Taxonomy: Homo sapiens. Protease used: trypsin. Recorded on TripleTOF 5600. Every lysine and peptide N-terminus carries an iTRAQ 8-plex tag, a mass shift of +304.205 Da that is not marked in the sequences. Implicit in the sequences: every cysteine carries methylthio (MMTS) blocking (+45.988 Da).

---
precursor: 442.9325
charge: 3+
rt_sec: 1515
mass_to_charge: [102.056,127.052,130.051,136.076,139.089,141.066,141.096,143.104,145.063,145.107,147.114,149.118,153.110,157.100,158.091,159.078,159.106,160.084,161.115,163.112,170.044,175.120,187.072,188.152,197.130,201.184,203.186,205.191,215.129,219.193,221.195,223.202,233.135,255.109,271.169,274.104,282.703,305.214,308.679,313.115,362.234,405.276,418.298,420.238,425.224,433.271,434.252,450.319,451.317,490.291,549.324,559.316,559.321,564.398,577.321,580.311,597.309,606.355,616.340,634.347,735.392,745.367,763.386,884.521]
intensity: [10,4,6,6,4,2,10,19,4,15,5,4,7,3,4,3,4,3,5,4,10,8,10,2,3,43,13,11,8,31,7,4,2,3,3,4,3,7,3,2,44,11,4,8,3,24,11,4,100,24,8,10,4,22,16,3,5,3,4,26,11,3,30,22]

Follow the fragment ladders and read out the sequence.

Neutral mass 1325.776 Da (precursor m/z 442.9325, 3+).

Start at 1.007 (a proton) and follow the b series from the N-terminus:
b1 362.234: +361.227 = G with the terminal +304.21
b2 433.271: +71.037 = A
b3 490.291: +57.020 = G
b4 577.321: +87.030 = S
b5 634.347: +57.026 = G
b6 763.386: +129.039 = E
Between the last b ion and the whole peptide (MH+ - H2O): 545.39 = a gap that could be K(+304.21) + L/I

So far the sequence reads GAGSGE{545.39}, with masses in place of the unread parts.

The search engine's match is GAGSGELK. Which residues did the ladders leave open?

The gap of 545.39 is LK(itraq8), calculated 545.384.
Its calculated mass is 1325.776 Da, and the precursor gives 1325.776.

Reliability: very strong, 99%
Marked peaks:
imm E	102.056
int. GE-CO	159.078
int. GE	187.072
int. SGE	274.104
y2++	282.703
b1	362.234
a2	405.276
b2	433.271
y1	451.317
b3	490.291
a4	549.324
b4-H2O	559.316
y2	564.398
b4	577.321
b5-H2O	616.340
b5	634.347
a6	735.392
b6-H2O	745.367
b6	763.386